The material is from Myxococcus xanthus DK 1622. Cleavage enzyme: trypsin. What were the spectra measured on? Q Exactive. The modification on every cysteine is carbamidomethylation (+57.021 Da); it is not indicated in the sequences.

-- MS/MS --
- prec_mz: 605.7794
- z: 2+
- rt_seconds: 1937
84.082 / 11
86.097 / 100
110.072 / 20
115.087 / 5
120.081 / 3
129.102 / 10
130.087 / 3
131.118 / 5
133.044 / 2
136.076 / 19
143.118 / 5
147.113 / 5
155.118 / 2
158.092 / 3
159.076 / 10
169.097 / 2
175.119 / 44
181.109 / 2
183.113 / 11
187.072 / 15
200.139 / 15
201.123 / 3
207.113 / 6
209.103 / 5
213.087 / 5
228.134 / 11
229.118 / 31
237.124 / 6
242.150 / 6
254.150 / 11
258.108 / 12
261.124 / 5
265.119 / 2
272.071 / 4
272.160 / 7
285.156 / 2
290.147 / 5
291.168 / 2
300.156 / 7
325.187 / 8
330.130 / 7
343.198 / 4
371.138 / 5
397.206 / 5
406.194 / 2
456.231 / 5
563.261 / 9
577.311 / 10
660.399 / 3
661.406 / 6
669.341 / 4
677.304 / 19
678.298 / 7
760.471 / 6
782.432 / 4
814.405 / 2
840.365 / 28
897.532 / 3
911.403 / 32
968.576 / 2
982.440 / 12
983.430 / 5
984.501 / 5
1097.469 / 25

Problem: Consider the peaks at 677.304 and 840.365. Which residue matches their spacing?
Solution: A gap of 163.061 fits tyrosine (Y), residue mass 163.063.

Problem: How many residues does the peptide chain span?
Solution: It contains 10 residues.

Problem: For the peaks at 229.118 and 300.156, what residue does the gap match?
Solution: A gap of 71.038 fits alanine (A), residue mass 71.037.

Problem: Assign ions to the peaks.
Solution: 175.119 is y1; 290.147 is y2; 563.261 is y4; 677.304 is y5; 840.365 is y6; 911.403 is y7; 982.440 is y8; 1097.469 is y9; 229.118 is b2; 300.156 is b3; 158.092 is y1-NH3; 201.123 is a2; 272.160 is a3; 159.076 is int. N[Deamidated]A-CO; 187.072 is int. N[Deamidated]A; 258.108 is int. N[Deamidated]AA; 86.097 is Imm-L/I; 133.044 is Imm-C(cam); 136.076 is Imm-Y

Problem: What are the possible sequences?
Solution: {"LN[Deamidated]AAYNCIDR": "99%"}

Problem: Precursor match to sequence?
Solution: From the calculated m/z, 605.7797, an error of -0.5 ppm follows.

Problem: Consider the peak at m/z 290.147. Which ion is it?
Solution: The peak at m/z 290.147 is the ion y2, which here means the last 2 residues (DR), charge 1+.